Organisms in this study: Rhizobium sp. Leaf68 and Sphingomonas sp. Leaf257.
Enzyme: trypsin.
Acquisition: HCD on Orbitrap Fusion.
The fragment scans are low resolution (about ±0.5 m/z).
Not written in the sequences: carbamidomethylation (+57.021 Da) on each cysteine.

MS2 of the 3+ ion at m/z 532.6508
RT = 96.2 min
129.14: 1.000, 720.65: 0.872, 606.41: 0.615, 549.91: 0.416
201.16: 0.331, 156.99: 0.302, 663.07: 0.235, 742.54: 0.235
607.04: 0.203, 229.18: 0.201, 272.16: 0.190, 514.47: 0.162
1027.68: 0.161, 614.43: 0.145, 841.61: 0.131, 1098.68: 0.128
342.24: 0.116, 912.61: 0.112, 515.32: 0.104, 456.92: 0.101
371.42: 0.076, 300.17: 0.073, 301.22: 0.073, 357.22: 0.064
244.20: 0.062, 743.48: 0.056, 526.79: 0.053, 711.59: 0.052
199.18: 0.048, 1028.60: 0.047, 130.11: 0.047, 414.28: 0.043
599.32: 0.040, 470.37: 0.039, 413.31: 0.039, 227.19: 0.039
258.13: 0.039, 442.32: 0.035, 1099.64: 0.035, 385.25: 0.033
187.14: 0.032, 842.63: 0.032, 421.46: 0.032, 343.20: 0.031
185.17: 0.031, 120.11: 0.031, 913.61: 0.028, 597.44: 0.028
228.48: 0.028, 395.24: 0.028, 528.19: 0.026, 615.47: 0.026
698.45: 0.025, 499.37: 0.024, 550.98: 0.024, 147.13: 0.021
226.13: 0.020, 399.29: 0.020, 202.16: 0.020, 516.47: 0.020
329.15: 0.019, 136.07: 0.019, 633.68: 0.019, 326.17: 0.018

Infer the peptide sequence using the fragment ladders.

The precursor m/z of 532.6508 at charge 3+ translates to a neutral mass of 1594.931 Da.

y series, read from the C-terminus, beginning at water plus a proton (19.018):
y1 147.13: +128.11 = K/Q
y ion 414.28: +267.15 = an unread stretch
y ion 515.32: +101.04 = T
y ion 614.43: +99.11 = V
y ion 742.54: +128.11 = K/Q
y ion 841.61: +99.07 = V
y ion 912.61: +71.00 = A
y ion 1027.68: +115.07 = D
y ion 1098.68: +71.00 = A
From the final y ion to the full peptide (MH+): 497.26 = an unread stretch

b series | from N-terminus | start H+ (1.007):
b ion 156.99: +155.98 = possibly R, or G + V (order not shown)
b ion 272.16: +115.17 = D
b ion 385.25: +113.09 = L/I

Between the cleavages of b 385.25 and y 1098.68, by the precursor mass: 113.02 = L/I

These steps get as far as [gap 155.98]DLLADAV(K/Q)VT[gap 267.15](K/Q), leaving the gaps open. L stands for leucine or isoleucine, which have the same mass.

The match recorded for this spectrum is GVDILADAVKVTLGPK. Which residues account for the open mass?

- GV: calculated 156.090, observed 155.98
- LGP: calculated 267.158, observed 267.15
Peptide mass: 1594.929 Da (calculated).

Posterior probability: 0.99
Peak labels: {"129.14": "a2 or y1-H2O", "147.13": "y1", "156.99": "b2", "227.19": "y2-NH3", "272.16": "b3", "357.22": "a4", "385.25": "b4", "414.28": "y4", "421.46": "y8^2", "456.92": "y9^2", "470.37": "a5", "514.47": "y10^2", "515.32": "y5", "516.47": "y5+i", "549.91": "y11^2", "606.41": "y12^2", "614.43": "y6", "615.47": "y6+i", "663.07": "y13^2", "720.65": "y14^2", "742.54": "y7", "743.48": "y7+i", "841.61": "y8", "842.63": "y8+i", "912.61": "y9", "913.61": "y9+i", "1027.68": "y10", "1028.60": "y10+i", "1098.68": "y11", "1099.64": "y11+i"}